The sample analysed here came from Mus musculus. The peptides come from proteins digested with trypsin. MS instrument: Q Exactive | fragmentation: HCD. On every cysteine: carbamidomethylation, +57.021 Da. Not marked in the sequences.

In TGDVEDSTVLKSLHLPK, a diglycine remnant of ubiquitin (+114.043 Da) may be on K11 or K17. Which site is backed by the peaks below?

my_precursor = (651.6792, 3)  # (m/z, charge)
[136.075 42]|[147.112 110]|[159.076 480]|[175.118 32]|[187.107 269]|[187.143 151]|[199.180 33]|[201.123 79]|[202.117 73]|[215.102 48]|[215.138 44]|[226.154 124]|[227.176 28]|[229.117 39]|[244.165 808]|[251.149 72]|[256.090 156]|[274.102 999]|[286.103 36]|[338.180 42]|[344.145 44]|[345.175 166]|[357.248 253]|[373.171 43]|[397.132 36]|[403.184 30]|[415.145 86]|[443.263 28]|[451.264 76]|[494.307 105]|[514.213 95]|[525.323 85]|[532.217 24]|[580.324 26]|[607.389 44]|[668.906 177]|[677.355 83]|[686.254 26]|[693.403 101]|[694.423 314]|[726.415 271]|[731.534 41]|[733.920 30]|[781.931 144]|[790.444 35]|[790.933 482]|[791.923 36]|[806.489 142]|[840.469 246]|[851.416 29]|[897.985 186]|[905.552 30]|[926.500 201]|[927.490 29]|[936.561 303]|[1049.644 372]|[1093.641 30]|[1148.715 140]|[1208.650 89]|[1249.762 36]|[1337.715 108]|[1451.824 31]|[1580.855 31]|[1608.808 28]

Ion(s) y2 at 244.165, y3 at 357.248 and y6 at 694.423: match for K11, no match for K17. The site is K11: TGDVEDSTVLK[GG]SLHLPK.

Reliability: 0.99
What each peak is: 147.112 -> y1, 159.076 -> b2, 187.107 -> internal-DV-CO, 201.123 -> internal-TV, 215.102 -> internal-DV, 226.154 -> y2-H2O, 229.117 -> internal-VE, 244.165 -> y2, 251.149 -> internal-LH, 256.090 -> b3-H2O, 274.102 -> b3, 338.180 -> internal-SLH, 344.145 -> internal-DVE, 345.175 -> a4, 357.248 -> y3, 373.171 -> b4, 403.184 -> internal-DSTV, 443.263 -> internal-LK[GG]S, 451.264 -> internal-SLHL, 494.307 -> y4, 525.323 -> y8++, 607.389 -> y5, 668.906 -> y11++, 686.254 -> b7-H2O, 694.423 -> y6, 726.415 -> y12++, 781.931 -> y13-H2O++, 790.933 -> y13++, 840.469 -> y14++, 897.985 -> y15++, 926.500 -> y16++, 936.561 -> y7, 1049.644 -> y8, 1148.715 -> y9, 1249.762 -> y10, 1451.824 -> y12, 1580.855 -> y13